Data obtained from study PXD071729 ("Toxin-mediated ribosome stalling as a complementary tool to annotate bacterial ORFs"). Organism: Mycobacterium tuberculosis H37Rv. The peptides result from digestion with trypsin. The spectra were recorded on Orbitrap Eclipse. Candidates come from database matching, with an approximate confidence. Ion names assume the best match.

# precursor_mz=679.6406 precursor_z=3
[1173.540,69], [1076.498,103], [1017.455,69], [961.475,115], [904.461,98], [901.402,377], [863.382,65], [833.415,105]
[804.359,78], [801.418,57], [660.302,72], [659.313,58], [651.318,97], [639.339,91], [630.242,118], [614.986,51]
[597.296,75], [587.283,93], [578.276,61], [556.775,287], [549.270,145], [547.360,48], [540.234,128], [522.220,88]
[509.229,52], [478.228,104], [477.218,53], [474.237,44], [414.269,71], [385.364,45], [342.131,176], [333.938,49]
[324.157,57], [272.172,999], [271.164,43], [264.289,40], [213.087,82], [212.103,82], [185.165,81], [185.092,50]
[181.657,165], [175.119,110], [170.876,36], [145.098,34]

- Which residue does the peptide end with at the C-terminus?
  Arginine [R].

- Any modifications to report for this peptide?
  No modifications to list.

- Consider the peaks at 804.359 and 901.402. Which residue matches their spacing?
  The spacing of 97.043 matches proline (P), whose residue mass is 97.053.

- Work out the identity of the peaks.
  y(1) = 175.12; a(2) = 185.09; PN internal = 212.10; b(2) = 213.09; y(2) = 272.17; PPE internal = 324.16; b(3) = 342.13; y(4) = 474.24; b(5)-H2O = 522.22; b(5) = 540.23; PNSESD internal = 630.24; y(7) = 804.36; b(8) = 863.38; y(8) = 901.40; b(10)-H2O = 1017.46

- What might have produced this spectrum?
  PDEPTPPEATTPNSESDPR - confident, 99%